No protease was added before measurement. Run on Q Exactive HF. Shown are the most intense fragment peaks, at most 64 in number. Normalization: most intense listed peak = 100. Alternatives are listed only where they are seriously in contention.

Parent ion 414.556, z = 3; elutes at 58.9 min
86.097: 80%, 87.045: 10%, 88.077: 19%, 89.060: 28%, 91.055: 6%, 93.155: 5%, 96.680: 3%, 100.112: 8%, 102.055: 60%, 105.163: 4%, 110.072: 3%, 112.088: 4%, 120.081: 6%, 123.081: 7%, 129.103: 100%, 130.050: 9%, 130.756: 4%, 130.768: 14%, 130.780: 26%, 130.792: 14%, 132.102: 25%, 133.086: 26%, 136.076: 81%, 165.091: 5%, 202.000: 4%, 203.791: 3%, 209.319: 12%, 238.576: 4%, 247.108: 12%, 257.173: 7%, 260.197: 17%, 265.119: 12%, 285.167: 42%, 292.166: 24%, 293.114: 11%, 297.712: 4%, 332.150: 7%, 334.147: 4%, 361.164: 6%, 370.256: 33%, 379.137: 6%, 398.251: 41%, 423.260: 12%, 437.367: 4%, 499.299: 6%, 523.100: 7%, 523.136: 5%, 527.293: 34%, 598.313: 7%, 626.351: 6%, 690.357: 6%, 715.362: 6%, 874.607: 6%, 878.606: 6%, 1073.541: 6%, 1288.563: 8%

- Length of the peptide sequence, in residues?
  9 amino acid residues.

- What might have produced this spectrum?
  {"RQIEYEYKL": 0.99}

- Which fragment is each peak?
  86.097 [L/I immonium]; 102.055 [E immonium]; 112.088 [R-NH3 immonium]; 132.102 [y1]; 136.076 [Y immonium]; 257.173 [a2]; 260.197 [y2]; 265.119 [int(EY-CO)]; 285.167 [b2]; 292.166 [int(YK)]; 293.114 [int(EY)]; 370.256 [a3]; 398.251 [b3]; 423.260 [y3]; 499.299 [a4]; 527.293 [b4]; 690.357 [b5]; 715.362 [y5]

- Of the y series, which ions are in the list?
  y1, y2, y3 and y5.

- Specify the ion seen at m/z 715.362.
  The peak at m/z 715.362 is y5: the last 5 residues (YEYKL), charge 1+.

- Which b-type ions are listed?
  b2, b3, b4 and b5.

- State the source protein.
  Lamin-B1 (LMNB1, P20700), residues 234 to 242.